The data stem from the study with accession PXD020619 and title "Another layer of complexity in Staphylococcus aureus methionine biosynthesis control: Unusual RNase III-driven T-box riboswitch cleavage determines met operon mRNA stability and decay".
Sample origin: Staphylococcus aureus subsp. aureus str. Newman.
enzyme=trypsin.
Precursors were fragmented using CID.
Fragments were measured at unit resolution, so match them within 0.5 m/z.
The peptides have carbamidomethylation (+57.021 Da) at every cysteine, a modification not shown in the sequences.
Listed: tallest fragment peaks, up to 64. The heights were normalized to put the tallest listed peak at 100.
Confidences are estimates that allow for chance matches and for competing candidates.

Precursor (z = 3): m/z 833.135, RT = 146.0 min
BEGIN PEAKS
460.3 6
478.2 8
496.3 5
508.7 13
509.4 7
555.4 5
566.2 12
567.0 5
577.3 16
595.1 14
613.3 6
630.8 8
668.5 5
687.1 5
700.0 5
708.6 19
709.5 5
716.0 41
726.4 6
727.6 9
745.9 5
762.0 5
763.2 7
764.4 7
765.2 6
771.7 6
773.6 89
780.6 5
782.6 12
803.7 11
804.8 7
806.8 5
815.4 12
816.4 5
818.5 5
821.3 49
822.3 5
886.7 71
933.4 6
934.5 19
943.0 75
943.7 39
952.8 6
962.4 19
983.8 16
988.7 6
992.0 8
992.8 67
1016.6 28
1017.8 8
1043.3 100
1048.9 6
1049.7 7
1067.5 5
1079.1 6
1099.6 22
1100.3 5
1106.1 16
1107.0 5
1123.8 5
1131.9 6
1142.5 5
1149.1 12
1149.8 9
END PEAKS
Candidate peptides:
1) EGLLTVLILDGLEDPHNLGSILR(+10): 99%
Modified residues: a heavy SILAC label on R23
Theoretical neutral mass: 2496.3827 Da
Intensity explained: 57%
Cleavages seen: 13 of 22
From protein: Putative TrmH family tRNA/rRNA methyltransferase (NWMN_0494, Q9AGT0)
Protein positions: 92-114
Precursor neutral mass: 2496.383 Da
Residues whose order the peaks leave open: E1-L3, G11-L12, P15-H16, G19-R23
Identified fragments: b5-H2O+ (496.3) | y9++ (508.7) | y5+ (555.4) | y10++ (566.2) | b6+ (613.3) | y11++ (630.8) | y6+ (668.5) | y13++ (716.0) | b7+ (726.4) | y14++ (773.6) | y7+ (782.6) | y16++ (886.7) | y17++ (943.0) | b9+ (952.8) | y18++ (992.8) | y9+ (1016.6) | y9+ isotope (1017.8) | y19++ (1043.3) | y20++ (1099.6)